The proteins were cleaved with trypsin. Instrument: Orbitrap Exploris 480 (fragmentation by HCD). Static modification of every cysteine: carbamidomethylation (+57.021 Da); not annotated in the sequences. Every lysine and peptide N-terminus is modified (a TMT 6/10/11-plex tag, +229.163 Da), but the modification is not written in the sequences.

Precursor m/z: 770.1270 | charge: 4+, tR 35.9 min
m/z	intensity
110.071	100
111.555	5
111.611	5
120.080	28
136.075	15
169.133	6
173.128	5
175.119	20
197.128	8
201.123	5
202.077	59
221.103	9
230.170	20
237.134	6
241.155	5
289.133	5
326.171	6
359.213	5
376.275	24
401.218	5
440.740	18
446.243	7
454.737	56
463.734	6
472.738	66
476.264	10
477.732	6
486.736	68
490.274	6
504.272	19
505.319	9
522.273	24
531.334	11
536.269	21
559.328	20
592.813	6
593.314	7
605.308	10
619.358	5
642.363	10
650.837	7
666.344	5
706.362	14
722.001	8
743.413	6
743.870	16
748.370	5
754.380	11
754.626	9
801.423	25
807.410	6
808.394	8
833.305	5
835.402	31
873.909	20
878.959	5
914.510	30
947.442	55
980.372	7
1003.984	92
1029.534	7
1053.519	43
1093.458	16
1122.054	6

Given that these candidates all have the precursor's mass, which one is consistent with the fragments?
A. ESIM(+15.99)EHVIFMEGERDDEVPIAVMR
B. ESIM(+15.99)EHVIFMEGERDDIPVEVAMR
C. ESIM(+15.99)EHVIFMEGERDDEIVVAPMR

B.

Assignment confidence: almost certain
Peak assignments: 175.119 = y1, 476.264 = y4, 605.308 = y5, 801.423 = y7, 401.218 = y7^2, 914.510 = y8, 1029.534 = y9, 650.837 = y11^2, 743.870 = y13^2, 808.394 = y14^2, 873.909 = y15^2, 947.442 = y16^2, 1003.984 = y17^2, 1053.519 = y18^2, 1122.054 = y19^2, 748.370 = y19^3, 359.213 = b1, 446.243 = b2, 559.328 = b3, 706.362 = b4, 835.402 = b5, 486.736 = b6^2, 536.269 = b7^2, 592.813 = b8^2, 666.344 = b9^2, 722.001 = b16^3, 289.133 = y2-17, 642.363 = b4-64, 477.732 = b6-18^2, 531.334 = a3, 807.410 = a5, 169.133 = internal PV-28, 173.128 = internal SI-28, 197.128 = internal PV, 201.123 = internal SI, 237.134 = internal HV, 326.171 = internal DIP, 110.071 = imm. H, 120.080 = imm. F, 230.170 = whole tag, 593.314 = b8^2+i